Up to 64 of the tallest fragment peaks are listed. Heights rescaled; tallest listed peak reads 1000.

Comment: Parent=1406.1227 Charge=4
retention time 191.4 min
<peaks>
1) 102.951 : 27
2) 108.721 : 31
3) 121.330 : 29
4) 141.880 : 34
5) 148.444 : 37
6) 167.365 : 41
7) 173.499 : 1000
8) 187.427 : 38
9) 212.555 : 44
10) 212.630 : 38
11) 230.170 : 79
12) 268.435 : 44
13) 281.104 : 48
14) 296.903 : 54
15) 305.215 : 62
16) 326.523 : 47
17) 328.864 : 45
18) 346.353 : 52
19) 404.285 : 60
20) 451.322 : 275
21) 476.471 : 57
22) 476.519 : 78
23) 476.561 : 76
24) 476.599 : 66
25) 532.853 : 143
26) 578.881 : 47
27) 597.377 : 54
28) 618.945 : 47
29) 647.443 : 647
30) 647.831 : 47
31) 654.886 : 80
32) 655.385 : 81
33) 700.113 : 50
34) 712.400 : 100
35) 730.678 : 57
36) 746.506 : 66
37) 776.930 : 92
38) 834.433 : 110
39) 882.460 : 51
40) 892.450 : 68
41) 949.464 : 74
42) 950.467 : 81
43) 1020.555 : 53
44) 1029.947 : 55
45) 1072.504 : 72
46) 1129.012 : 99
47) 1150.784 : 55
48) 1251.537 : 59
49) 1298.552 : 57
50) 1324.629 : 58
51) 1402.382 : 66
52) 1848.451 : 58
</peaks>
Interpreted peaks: 451.322 [y1]; 647.443 [y3]; 746.506 [y4]; 1020.555 [y12^2]; 404.285 [b1]; 532.853 [b4^2]; 597.377 [b5^2]; 654.886 [b6^2]; 712.400 [b7^2]; 776.930 [b8^2]; 834.433 [b9^2]; 949.464 [b11^2]; 1129.012 [b14^2]; 305.215 [tag ion]; 655.385 [b6^2 M+1]
Peptide matches:
* [TMTpro]-VK[TMTpro]LDEDDEDDDEDDEDDEDDDDDDFDEEETEEK[TMTpro]VPVK[TMTpro] [fairly high]
Mods: a TMTpro tag on the N-terminus, a TMTpro tag on K2, a TMTpro tag on K33 and a TMTpro tag on K37
Elemental formula: C207[13C]28H354N44[15N]8O105
Theoretical neutral mass: 5620.4662 Da
Mass error: -0.8 ppm
Bonds covered: 13 of 36
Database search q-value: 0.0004
Source protein: Nucleophosmin (Npm1, Q61937)
Neutral mass: 5620.462 Da

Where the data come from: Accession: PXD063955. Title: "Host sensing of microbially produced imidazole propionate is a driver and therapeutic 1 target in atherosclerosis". The origin of the sample is Mus musculus. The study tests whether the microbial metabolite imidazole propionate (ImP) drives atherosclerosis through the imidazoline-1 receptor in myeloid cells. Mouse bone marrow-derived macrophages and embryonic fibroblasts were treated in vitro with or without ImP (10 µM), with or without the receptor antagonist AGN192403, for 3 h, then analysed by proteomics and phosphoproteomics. The peptides come from proteins digested with trypsin. Data were collected with HCD fragmentation on Orbitrap Fusion.